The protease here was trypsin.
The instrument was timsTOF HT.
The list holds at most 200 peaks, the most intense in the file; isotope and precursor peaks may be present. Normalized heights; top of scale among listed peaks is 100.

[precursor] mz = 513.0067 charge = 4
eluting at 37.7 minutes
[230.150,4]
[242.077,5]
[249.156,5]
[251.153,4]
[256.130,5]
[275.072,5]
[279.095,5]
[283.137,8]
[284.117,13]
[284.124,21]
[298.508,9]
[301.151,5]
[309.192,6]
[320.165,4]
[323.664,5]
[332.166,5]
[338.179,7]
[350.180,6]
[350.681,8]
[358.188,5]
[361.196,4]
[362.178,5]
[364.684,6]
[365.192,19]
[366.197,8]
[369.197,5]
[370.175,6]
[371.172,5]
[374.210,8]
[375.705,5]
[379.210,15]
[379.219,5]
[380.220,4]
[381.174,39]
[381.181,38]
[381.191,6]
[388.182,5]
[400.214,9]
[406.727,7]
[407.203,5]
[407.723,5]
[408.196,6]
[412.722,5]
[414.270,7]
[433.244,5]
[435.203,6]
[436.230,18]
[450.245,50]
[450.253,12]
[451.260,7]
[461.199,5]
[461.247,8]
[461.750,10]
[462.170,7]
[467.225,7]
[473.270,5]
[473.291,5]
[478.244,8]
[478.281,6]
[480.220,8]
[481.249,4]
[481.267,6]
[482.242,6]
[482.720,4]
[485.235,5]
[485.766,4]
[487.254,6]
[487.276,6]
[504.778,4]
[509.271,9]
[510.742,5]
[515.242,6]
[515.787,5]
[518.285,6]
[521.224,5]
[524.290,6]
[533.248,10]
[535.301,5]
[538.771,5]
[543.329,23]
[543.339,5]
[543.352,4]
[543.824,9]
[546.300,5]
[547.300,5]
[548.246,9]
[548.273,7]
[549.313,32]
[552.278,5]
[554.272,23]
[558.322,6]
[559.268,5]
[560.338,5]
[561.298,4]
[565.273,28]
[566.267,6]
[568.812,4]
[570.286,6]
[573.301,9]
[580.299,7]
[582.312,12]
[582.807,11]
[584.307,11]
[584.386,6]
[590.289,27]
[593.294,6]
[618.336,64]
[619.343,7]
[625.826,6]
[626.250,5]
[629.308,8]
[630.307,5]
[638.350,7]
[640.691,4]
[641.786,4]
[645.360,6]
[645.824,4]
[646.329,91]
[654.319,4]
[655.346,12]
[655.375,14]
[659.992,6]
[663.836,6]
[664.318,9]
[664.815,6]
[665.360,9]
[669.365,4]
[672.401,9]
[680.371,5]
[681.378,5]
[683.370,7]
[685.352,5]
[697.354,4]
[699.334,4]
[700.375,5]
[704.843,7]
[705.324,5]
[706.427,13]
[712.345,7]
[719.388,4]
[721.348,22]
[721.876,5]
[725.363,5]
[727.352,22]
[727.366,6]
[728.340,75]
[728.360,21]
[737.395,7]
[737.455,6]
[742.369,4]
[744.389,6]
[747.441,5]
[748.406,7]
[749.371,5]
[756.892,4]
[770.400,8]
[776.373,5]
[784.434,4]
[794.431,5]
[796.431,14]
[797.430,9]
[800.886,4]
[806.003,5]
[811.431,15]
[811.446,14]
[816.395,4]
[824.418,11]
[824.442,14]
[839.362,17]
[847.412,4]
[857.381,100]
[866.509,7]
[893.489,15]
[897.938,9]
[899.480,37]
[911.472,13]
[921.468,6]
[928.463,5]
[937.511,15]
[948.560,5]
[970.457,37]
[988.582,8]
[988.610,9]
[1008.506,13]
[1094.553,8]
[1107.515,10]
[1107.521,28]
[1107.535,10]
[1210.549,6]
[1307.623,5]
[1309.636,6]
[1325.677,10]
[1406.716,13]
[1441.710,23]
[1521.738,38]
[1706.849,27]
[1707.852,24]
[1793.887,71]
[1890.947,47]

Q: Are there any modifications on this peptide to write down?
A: None.

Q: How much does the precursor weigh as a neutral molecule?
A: Using (m/z − 1.00728) × 4, the mass is 2047.998 Da.

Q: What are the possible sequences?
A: ASPSGKDVVTHIEYDAFGR
Certainty: secure, 99%
Competing matches: none in contention

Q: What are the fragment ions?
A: 256.130 -> b3 | 283.137 -> y5 2+ | 301.151 -> int GKD | 361.196 -> y3-H2O | 362.178 -> y3-NH3 | 379.210 -> y3 | 388.182 -> int SGKD | 450.245 -> y4 | 485.235 -> int PSGKD | 521.224 -> int IEYD | 548.246 -> y5-NH3 | 554.272 -> y9 2+ | 565.273 -> y5 | 584.307 -> int PSGKDV | 654.319 -> y11 2+ | 659.992 -> y18 3+ | 728.340 -> y6 | 742.369 -> b8 | 824.418 -> b9-NH3 | 839.362 -> y7-H2O | 857.381 -> y7 | 970.457 -> y8 | 1107.521 -> y9 | 1307.623 -> y11 | 1406.716 -> y12 | 1521.738 -> y13 | 1706.849 -> y15 | 1707.852 -> y15 M+1 | 1793.887 -> y16 | 1890.947 -> y17

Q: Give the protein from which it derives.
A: RHS repeat-associated core domain-containing protein (D1632_08345, A0A3M7LCB2), residues 68 to 86 (not unique: other genes encoding it, 5).

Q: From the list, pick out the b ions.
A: b3 and b8.

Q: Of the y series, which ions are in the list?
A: y3, y4, y5, y6, y7, y8, y9, y11, y12, y13, y15, y16, y17 and y18.

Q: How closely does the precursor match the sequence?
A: m/z (calc) = 513.0064; error = +0.7 ppm.